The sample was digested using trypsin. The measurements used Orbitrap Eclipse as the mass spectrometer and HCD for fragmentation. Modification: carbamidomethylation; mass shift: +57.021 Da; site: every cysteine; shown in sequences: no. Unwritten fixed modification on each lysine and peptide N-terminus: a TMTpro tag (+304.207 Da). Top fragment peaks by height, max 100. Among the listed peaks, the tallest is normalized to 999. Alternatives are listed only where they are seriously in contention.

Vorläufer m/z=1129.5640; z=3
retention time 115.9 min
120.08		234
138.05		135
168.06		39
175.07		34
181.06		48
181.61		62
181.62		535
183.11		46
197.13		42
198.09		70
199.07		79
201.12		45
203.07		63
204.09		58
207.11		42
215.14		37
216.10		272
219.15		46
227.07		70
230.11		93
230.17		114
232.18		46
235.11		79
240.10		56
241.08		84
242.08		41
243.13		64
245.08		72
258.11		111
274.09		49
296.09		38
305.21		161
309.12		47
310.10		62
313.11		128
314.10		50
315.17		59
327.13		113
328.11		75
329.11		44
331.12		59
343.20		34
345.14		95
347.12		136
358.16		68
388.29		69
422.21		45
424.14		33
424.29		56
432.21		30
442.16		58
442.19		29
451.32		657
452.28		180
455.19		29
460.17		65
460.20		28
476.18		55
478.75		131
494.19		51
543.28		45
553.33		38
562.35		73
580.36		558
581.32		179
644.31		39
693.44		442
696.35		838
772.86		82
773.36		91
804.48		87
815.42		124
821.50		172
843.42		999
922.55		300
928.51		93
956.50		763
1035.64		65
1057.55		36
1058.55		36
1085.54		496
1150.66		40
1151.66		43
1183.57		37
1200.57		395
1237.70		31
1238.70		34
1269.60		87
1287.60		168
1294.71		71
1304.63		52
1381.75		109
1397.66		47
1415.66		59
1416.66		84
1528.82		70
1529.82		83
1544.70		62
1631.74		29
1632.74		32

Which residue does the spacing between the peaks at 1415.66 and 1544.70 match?
The gap comes to 129.04. The residue that fits is glutamate (E), residue mass 129.04.

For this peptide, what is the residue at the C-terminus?
The residue is lysine (K).

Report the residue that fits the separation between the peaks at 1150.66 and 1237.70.
Spacing 87.04 -> serine (S), residue mass 87.03.

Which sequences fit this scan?
FEDFLEDSQESQVFSGSDITQLEK, very strong, 99%

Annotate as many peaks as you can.
120.08 -> F immonium; 175.07 -> int DS-CO; 197.13 -> int IT-H2O; 198.09 -> int SQ-H2O; 203.07 -> int DS; 207.11 -> int FS-CO; 215.14 -> int IT; 216.10 -> int SQ; 227.07 -> int ED-H2O; 230.11 -> int TQ; 235.11 -> int FS; 240.10 -> int QE-H2O; 243.13 -> int LE; 245.08 -> int ED; 258.11 -> int QE; 305.21 -> cleaved tag; 313.11 -> int DSQ-H2O; 315.17 -> int SQV; 327.13 -> int SQE-H2O; 331.12 -> int DSQ; 343.20 -> int ITQ; 345.14 -> int SQE; 347.12 -> int SGSD; 358.16 -> int LED; 424.29 -> a1; 451.32 -> y1; 452.28 -> b1; 460.17 -> int EDSQ; 553.33 -> a2; 562.35 -> y2-H2O; 580.36 -> y2; 581.32 -> b2; 693.44 -> y3; 696.35 -> b3; 804.48 -> y4-NH3; 815.42 -> a4; 821.50 -> y4; 843.42 -> b4; 922.55 -> y5; 928.51 -> a5; 956.50 -> b5; 1035.64 -> y6; 1057.55 -> a6; 1058.55 -> a6 iso1; 1085.54 -> b6; 1150.66 -> y7; 1151.66 -> y7 iso1; 1200.57 -> b7; 1237.70 -> y8; 1238.70 -> y8 iso1; 1269.60 -> b8-H2O; 1287.60 -> b8; 1294.71 -> y9; 1381.75 -> y10; 1397.66 -> b9-H2O; 1415.66 -> b9; 1416.66 -> b9 iso1; 1528.82 -> y11; 1529.82 -> y11 iso1; 1544.70 -> b10; 1631.74 -> b11; 1632.74 -> b11 iso1

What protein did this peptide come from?
Dystonin (DST, Q03001), residues 1016 to 1039.

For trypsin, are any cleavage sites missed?
Missed sites: 0.

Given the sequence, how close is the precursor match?
That is an error of +0.1 ppm, since the calculated m/z is 1129.5639.

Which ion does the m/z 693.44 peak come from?
The ion at m/z 693.44 is y3, corresponding to the last 3 residues (LEK), charge 1+.